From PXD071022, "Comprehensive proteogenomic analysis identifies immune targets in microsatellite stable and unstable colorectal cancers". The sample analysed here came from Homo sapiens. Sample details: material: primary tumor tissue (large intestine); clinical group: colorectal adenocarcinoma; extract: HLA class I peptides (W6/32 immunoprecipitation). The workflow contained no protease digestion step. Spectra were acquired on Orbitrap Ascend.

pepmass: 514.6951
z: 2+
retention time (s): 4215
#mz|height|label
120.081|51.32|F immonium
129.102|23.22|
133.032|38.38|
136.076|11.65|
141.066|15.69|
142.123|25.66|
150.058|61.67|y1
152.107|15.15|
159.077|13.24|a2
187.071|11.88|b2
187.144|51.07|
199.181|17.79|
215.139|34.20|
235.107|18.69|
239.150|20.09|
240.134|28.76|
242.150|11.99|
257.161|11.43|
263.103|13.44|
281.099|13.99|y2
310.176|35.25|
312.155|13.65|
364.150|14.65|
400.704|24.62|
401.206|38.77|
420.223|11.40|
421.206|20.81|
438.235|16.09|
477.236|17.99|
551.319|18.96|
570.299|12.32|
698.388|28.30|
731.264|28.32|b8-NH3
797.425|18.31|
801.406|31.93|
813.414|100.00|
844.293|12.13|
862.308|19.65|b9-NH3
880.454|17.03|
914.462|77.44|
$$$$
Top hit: GEFDNAGGMM [90%]
Calculated mass: 1027.3739 Da
Error: +1.7 ppm
Matched intensity: 19%
Cleavages seen: 3 of 9
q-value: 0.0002
Organism: Homo sapiens
Precursor neutral mass: 1027.376 Da
Order taken from the database: G1-E2, F3-G8